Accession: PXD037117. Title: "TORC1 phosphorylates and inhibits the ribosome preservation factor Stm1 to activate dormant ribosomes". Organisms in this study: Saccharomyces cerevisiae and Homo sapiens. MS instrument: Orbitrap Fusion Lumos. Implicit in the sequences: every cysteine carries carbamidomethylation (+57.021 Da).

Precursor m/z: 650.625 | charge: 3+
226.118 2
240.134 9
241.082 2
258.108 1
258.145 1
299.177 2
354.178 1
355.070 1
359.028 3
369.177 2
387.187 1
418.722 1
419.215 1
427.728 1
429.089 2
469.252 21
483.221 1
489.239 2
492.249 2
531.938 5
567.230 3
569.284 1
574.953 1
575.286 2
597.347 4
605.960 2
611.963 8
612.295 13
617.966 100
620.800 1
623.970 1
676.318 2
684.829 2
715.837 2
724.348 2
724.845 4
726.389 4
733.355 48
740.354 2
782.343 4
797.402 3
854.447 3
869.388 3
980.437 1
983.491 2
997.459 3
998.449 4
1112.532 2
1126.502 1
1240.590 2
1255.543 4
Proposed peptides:
1) [Acetyl]-SEKPQQEEQEKPQS[Phospho]R	0.99
Modified residues: acetylation on the N-terminus and phosphorylation on S14
Molecular formula: C76H125N24O34P
Theoretical neutral mass: 1948.8528 Da
Cleavages seen: 8 of 14
Neutral mass: 1948.853 Da
Stretches of unproven order: S1-K3, P4-Q5, P12-R15
Marked peaks: PQ internal (226.118); EK-H2O internal (240.134); b2-H2O (241.082); QE internal (258.108); EK internal (258.145); y5-H3PO4 2+ (299.177); PQQ internal (354.178); b3-H2O (369.177); b3 (387.187); y7-H3PO4 2+ (427.728); y4-H3PO4 (469.252); PQQE internal (483.221); y8-H3PO4 2+ (492.249); y4 (567.230); y5-H3PO4 (597.347); b5 (612.295); precursor-H3PO4 3+ (617.966); y10-H3PO4 2+ (620.800); y11-H3PO4 2+ (684.829); y6-H3PO4 (726.389); y12-H3PO4 2+ (733.355); b6 (740.354); y12 2+ (782.343); y13-H3PO4 2+ (797.402); y7-H3PO4 (854.447); b7 (869.388); b8-H2O (980.437); y8-H3PO4 (983.491); b8 (998.449); y9-H3PO4 (1112.532); b9 (1126.502); y10-H3PO4 (1240.590); b10 (1255.543)